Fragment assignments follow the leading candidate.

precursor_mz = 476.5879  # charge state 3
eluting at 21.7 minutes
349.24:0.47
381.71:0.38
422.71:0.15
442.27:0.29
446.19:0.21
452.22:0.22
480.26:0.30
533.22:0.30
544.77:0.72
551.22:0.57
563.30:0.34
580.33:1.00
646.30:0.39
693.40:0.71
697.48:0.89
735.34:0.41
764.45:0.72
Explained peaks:
- 580.33: y4
- 693.40: y5 +I
- 764.45: y6 +A
- 551.22: b4
- 735.34: b6 +IA
- 563.30: y4-NH3
- 446.19: b3-H2O
- 533.22: b4-H2O
- 646.30: b5-H2O
Likeliest peptide: HYYSIAINYRK
Probability correct: 90%
Formula: C67H98N18O17; Calculated monoisotopic mass: 1426.7357 Da; Bonds covered: 4 of 10; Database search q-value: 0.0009; Measured neutral mass: 1426.742 Da

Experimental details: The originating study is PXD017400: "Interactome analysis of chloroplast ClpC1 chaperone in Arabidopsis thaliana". The sample was prepared from Arabidopsis thaliana. Recorded for this sample: material: rosette leaf, StrepTactin affinity eluate. Enzymatic digestion was performed using trypsin. Instrument used: Q Exactive.